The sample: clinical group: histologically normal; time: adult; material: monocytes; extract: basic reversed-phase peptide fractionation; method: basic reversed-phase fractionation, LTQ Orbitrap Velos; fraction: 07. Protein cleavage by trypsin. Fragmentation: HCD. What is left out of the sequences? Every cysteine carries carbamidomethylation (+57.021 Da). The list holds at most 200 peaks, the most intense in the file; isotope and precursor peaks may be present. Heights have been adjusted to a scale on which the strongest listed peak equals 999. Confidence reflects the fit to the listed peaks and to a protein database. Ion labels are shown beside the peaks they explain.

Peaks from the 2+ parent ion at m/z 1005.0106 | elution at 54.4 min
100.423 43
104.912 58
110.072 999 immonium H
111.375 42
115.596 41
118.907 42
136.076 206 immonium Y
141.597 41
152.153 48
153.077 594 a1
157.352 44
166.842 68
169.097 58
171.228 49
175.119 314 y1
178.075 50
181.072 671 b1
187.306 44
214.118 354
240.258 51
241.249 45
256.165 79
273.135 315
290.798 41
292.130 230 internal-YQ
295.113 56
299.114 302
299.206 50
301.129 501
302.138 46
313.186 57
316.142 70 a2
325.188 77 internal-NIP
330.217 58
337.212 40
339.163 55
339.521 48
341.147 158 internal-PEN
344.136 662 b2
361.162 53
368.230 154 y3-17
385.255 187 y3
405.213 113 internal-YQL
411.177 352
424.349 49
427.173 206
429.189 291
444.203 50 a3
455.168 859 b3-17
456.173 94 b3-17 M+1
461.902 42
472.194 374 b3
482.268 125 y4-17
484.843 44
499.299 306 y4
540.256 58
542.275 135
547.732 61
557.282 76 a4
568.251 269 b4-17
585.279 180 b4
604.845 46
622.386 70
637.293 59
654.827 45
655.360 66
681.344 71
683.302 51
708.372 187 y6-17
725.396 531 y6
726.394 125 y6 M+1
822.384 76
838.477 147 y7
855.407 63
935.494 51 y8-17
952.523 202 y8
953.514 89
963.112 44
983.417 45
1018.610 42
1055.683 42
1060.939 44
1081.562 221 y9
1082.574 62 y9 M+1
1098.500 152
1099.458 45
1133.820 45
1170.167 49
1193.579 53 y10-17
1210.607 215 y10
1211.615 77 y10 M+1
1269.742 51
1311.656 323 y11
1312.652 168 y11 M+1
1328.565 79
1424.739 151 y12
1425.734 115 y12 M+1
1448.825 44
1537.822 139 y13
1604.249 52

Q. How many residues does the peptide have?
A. Number of residues: 16.

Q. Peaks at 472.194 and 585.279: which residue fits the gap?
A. Gap 113.085: leucine or isoleucine (L/I), residue mass 113.084.

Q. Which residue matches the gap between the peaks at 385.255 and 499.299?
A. The interval measures 114.044 and matches asparagine (N), residue mass 114.043.

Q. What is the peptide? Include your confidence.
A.
- (+43.01)-HYQLLTEENIPENPLR (prob. 99%)
Apparently also in the isolation window: VNVQQIDDGWMYGTVER, charge 2, m/z 1005.47; its peaks: b2 = 214.118 | b3 = 313.186 | y7 = 855.407 | y9 = 1098.500 | y11 = 1328.565